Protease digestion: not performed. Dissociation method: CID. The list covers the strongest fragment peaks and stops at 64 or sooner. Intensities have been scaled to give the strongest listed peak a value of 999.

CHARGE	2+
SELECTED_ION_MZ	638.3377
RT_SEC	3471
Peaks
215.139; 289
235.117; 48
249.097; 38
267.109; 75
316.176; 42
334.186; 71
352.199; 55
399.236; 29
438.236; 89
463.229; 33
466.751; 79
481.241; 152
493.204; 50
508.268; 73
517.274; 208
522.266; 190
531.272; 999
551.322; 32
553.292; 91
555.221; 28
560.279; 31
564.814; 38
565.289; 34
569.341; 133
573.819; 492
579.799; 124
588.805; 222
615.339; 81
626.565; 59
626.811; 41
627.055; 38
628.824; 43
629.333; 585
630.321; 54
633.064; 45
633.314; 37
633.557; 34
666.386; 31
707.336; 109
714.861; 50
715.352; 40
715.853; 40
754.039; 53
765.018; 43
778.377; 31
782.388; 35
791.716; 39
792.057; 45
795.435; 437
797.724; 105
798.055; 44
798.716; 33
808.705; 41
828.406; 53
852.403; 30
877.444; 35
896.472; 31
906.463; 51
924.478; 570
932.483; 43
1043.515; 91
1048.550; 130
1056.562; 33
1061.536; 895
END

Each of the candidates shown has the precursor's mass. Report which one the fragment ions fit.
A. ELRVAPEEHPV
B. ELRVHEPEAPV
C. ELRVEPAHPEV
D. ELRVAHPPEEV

Candidate A. Totals of matched b and y ions: 15 for A, 9 for B, 10 for C and 8 for D.

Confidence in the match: firm, 99%
Fragment ions: 531.272 b9++; 1061.536 b9+; 629.333 precursor-H2O++; 924.478 b8+; 573.819 y10++; 795.435 b7+; 215.139 y2+; 517.274 y9++; 522.266 b9-H2O++; 481.241 y4+; 569.341 b5+; 579.799 b10++; 707.336 y6+; 267.109 int(EH); 508.268 y9-H2O++; 334.186 y3-H2O+; 352.199 y3+; 906.463 b8-H2O+; 493.204 int(PEEH); 249.097 int(EH-H2O); 564.814 y10-H2O++; 877.444 y8+; 463.229 y4-H2O+; 778.377 y7+; 399.236 b3+